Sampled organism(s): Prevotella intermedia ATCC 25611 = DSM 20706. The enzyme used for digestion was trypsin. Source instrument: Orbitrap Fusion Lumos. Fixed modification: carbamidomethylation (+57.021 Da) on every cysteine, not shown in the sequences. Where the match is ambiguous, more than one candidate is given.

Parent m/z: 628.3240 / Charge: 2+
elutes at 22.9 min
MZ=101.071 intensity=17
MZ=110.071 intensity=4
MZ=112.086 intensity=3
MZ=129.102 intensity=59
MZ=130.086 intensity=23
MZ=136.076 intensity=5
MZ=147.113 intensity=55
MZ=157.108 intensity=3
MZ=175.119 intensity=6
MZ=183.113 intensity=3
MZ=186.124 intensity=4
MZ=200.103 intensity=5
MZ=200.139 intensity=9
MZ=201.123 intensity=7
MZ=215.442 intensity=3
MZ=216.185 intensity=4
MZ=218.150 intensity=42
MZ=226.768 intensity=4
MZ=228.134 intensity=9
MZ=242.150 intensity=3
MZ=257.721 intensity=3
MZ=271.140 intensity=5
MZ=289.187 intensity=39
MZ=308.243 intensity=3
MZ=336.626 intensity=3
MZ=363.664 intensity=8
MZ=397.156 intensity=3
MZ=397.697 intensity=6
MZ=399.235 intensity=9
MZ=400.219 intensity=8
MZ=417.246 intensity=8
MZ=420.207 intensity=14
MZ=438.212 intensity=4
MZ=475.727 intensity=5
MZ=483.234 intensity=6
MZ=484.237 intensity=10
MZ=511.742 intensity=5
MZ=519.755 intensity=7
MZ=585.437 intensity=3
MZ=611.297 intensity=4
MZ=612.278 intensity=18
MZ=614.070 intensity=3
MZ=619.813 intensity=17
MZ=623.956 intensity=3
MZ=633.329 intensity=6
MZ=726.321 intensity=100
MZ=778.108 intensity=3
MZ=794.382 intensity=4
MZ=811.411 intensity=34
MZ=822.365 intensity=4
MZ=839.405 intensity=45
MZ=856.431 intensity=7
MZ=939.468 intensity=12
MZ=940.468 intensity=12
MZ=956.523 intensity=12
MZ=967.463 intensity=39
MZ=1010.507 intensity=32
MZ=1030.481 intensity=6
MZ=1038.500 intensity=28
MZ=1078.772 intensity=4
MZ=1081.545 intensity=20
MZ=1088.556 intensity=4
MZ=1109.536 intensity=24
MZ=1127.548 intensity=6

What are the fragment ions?
y(1) +K 147.113 | y(2) +A 218.150 | y(3) +A 289.187 | y(4) +Q 417.246 | b(3) +RYY 483.234 | b(4) +E 612.278 | b(5) +N 726.321 | b(5)^2+ 363.664 | b(6) +I 839.405 | b(6)^2+ 420.207 | b(7) +Q 967.463 | b(7)^2+ 484.237 | b(8) +A 1038.500 | b(8)^2+ 519.755 | b(9) +A 1109.536 | y(1)-H2O 129.102 | y(1)-NH3 130.086 | y(2)-H2O 200.139 | y(2)-NH3 201.123 | y(4)-H2O 399.235 | y(4)-NH3 400.219 | b(7)-NH3^2+ 475.727 | a(6) 811.411 | a(7) 939.468 | a(8) 1010.507 | a(9) 1081.545 | p-NH3^2+ 619.813 | int QA 200.103 | int NI 228.134 | int IQ 242.150 | int QAA 271.140 | imm. Q 101.071 | imm. R-NH3 112.086 | imm. Y 136.076 | a(7) M+1 940.468

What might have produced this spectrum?
RYYENIQAAK, confident, 99%

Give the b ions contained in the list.
b3, b4, b5, b6, b7, b8 and b9.